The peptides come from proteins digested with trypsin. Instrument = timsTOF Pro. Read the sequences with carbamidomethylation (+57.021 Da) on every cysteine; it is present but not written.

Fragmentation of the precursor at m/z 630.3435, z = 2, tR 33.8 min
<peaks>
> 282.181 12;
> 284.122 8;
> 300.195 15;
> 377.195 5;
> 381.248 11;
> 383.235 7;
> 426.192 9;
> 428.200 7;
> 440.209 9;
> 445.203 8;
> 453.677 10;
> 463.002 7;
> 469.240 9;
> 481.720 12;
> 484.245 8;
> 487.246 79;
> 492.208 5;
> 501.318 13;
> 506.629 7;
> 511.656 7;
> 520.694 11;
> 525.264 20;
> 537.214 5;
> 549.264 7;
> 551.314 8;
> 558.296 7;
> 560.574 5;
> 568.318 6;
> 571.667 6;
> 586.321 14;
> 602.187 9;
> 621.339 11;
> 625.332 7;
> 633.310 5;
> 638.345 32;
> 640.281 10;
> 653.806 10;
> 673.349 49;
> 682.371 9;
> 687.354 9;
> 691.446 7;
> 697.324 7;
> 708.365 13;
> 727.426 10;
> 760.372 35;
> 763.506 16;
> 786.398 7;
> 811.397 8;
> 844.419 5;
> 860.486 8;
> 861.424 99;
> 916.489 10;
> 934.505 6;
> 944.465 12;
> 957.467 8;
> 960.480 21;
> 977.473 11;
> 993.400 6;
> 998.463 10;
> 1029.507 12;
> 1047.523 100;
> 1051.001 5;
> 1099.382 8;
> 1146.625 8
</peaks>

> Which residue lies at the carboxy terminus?
It is lysine (K).

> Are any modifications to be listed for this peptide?
None.

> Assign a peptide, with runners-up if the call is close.
IVSVTSSVPGEGK (99%)

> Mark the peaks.
b3-H2O+ = 282.181, int(PGE) = 284.122, b3+ = 300.195, b4-H2O+ = 381.248, y5-H2O+ = 469.240, y5+ = 487.246, y6-H2O+ = 568.318, y6+ = 586.321, prec-H2O++ = 621.339, y7+ = 673.349, y8+ = 760.372, y9-NH3+ = 844.419, y9+ = 861.424, y10+ = 960.480, y11-H2O+ = 1029.507, y11+ = 1047.523

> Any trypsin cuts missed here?
None were missed.